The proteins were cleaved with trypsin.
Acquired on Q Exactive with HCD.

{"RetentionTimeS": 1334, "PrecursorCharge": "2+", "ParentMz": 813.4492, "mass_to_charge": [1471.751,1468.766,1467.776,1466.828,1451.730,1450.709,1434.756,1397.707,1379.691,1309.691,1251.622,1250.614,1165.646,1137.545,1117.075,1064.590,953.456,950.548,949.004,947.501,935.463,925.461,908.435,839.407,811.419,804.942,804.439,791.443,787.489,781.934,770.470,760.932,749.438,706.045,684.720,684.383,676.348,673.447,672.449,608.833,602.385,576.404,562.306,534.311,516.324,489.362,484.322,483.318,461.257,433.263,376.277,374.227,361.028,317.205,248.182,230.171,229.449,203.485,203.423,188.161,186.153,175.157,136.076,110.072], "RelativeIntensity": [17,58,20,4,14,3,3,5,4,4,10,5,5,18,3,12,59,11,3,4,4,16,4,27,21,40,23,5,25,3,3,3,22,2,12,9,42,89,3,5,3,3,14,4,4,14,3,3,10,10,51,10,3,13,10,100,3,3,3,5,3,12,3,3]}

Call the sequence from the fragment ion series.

With m/z 813.4492 and charge 2+, the precursor has a neutral mass of 1624.884 Da.

y series, C-terminal residue first, counted from water plus a proton (19.018):
y1 376.277: +357.259 = K(+229.16)
y2 489.362: +113.085 = L/I
y4 673.447: +184.085 = a gap that fits P + S (order open)
y5 787.489: +114.042 = N
y6 950.548: +163.059 = Y
y7 1064.590: +114.042 = N
y8 1165.646: +101.056 = T
y10 1309.691: +144.045 = a gap that fits G + S (order open)
Taking the last y ion from MH+ leaves 316.20 = S with the terminal +229.16

b series (read from the N-terminus; start 1.007, a proton):
b1 317.205: +316.198 = S with the terminal +229.16
b2 374.227: +57.022 = G
b3 461.257: +87.030 = S
b4 562.306: +101.049 = T
b5 676.348: +114.042 = N
b6 839.407: +163.059 = Y
b7 953.456: +114.049 = N
b9 1137.545: +184.089 = a gap that fits P + S (order open)
b10 1250.614: +113.069 = L/I
Gap between the last b ion and the whole peptide (MH+, less water): 357.27 = K(+229.16)

Putting the steps together: [TMT6plex]-SGSTNYN{184.089}LK[TMT6plex]. This is not a full sequence. Leu and Ile weigh the same, so both are written L.

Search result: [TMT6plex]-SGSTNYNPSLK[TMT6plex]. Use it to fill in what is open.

PS accounts for the 184.089 gap (calc. 184.085).
Its calculated mass is 1624.883 Da, and the precursor gives 1624.884.

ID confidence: very high, 99%
Identified fragments: y1 at 376.277, y2 at 489.362, y4 at 673.447, y5 at 787.489, y6 at 950.548, y7 at 1064.590, y8 at 1165.646, y10 at 1309.691, b1 at 317.205, b2 at 374.227, b3 at 461.257, b4 at 562.306, b5 at 676.348, b6 at 839.407, b7 at 953.456, b9 at 1137.545, b10 at 1250.614, y5-NH3 at 770.470, a3 at 433.263, a4 at 534.311, a6 at 811.419, a7 at 925.461, precursor-H2O++ at 804.439, precursor-NH3++ at 804.942, immonium Y at 136.076, cleaved tag at 230.171